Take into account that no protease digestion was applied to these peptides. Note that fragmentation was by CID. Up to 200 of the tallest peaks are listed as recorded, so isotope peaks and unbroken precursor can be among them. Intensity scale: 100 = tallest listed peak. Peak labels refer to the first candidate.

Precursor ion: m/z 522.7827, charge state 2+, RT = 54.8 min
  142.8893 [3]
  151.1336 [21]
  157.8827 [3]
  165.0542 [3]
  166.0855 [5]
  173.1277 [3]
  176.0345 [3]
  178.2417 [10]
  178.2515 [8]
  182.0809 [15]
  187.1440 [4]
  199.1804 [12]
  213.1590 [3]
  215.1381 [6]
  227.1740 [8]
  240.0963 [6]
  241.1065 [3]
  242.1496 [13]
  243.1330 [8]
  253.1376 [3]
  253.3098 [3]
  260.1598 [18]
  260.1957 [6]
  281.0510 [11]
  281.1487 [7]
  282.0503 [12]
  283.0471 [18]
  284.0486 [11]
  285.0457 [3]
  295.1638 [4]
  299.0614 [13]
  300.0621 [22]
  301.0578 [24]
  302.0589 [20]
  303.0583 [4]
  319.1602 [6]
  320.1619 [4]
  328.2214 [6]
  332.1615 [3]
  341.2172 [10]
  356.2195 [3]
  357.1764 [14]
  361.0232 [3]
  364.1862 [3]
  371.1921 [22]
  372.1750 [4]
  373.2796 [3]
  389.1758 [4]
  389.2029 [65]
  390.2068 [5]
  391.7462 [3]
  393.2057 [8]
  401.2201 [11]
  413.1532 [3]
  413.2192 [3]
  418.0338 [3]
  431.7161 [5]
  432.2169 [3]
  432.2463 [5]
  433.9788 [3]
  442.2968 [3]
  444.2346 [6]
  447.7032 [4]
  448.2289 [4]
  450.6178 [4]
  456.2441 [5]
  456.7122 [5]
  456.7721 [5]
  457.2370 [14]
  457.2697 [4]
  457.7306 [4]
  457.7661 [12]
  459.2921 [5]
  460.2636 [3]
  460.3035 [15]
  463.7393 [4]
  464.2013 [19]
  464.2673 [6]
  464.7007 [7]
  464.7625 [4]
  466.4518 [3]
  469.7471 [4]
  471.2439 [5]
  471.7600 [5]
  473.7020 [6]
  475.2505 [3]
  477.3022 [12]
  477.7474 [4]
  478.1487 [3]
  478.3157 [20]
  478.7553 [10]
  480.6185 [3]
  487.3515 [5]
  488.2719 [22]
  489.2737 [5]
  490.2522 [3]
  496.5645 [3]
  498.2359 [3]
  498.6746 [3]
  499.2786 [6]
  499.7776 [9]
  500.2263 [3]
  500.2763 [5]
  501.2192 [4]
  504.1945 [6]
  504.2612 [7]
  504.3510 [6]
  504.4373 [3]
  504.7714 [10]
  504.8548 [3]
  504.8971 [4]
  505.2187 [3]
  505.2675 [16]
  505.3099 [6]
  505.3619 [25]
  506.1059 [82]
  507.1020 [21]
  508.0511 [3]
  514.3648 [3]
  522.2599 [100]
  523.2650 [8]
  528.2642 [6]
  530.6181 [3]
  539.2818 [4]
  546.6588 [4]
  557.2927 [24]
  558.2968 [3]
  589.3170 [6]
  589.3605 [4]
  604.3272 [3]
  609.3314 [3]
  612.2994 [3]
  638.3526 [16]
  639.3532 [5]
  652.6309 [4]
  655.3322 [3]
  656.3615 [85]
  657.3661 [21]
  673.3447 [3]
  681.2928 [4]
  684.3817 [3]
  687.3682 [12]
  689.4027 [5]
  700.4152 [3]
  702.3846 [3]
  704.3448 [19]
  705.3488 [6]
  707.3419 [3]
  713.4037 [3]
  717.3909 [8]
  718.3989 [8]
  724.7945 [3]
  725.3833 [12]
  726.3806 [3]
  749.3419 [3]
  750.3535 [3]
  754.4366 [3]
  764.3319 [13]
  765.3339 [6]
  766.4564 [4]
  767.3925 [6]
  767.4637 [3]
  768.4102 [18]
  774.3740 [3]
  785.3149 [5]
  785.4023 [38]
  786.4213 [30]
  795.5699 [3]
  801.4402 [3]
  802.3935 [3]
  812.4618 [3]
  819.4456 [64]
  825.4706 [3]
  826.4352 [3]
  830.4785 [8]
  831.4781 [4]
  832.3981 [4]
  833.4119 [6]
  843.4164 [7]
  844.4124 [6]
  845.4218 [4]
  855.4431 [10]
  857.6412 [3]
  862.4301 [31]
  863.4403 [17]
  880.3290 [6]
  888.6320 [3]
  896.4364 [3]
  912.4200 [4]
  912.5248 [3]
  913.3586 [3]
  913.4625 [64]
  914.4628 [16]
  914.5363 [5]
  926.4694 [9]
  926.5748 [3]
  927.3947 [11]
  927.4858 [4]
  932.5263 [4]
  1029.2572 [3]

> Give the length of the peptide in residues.
The peptide is 9 residues long.

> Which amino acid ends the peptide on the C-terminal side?
Leucine or isoleucine, i.e. L/I.

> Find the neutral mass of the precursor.
By the relation M = (m/z − 1.00728) × 2, M is 1043.551 Da.

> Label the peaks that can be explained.
y2 260.1598 | y3 389.2029 | y4 488.2719 | y5 589.3170 | y6 704.3448 | y7 832.3981 | b2 213.1590 | b3 341.2172 | b4 456.2441 | b5 557.2927 | b6 656.3615 | b7 785.4023 | b8 913.4625 | y2-NH3 243.1330 | y3-H2O 371.1921 | y3-NH3 372.1750 | y4-NH3 471.2439 | y8-H2O 927.4858 | b5-H2O 539.2818 | b6-H2O 638.3526 | b7-H2O 767.3925 | b8-NH3 896.4364 | y3 iso1 390.2068 | y4 iso1 489.2737 | b5 iso1 558.2968 | b6-H2O iso1 639.3532 | b6 iso1 657.3661 | y6 iso1 705.3488 | b8 iso1 914.4628

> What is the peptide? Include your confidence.
VLQDTVEQL
Certainty: confident, 99%
Probably co-isolated: GLADPSALTQA (2+, m/z 522.27): b3 242.1496 | y3 319.1602 | b4 357.1764 | y4 432.2463 | b7 612.2994 | y7 687.3682 | b8 725.3833 | y8 802.3935